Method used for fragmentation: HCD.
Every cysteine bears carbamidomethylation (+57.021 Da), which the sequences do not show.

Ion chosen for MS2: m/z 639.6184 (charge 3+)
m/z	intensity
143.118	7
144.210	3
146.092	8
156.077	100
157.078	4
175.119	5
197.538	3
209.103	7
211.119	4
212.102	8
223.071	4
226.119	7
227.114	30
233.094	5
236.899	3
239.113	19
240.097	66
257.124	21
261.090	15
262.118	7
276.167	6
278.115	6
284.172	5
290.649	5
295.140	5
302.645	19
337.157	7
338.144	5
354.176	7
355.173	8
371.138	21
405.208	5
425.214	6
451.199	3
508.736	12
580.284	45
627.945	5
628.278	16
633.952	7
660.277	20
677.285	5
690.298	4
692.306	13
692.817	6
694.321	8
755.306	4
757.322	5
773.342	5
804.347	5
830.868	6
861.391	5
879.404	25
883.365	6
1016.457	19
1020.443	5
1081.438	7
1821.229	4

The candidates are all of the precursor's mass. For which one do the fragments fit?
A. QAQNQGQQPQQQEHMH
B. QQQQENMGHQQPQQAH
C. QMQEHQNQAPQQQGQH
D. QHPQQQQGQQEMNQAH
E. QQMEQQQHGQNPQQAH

E, sequence QQMEQQQHGQNPQQAH. The matched b and y ions number 1 for A, 8 for B, 1 for C, 3 for D and 11 for E.

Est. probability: 99%
Fragment ions: 156.077: y1, 209.103: y2-H2O, 212.102: internal-NP, 226.119: internal-PQ, 227.114: y2, 233.094: internal-ME-CO, 239.113: b2-H2O, 240.097: b2-NH3, 257.124: b2, 261.090: internal-ME, 290.649: y5++, 338.144: y3-NH3, 354.176: internal-PQQ, 355.173: y3, 371.138: b3-NH3, 425.214: internal-PQQA, 508.736: y9++, 580.284: y5, 628.278: y11-NH3++, 660.277: b11-H2O++, 692.306: y12-NH3++, 694.321: y6, 755.306: b6-H2O, 830.868: y14++, 879.404: y8, 883.365: b7-H2O, 1016.457: y9, 1020.443: b8-H2O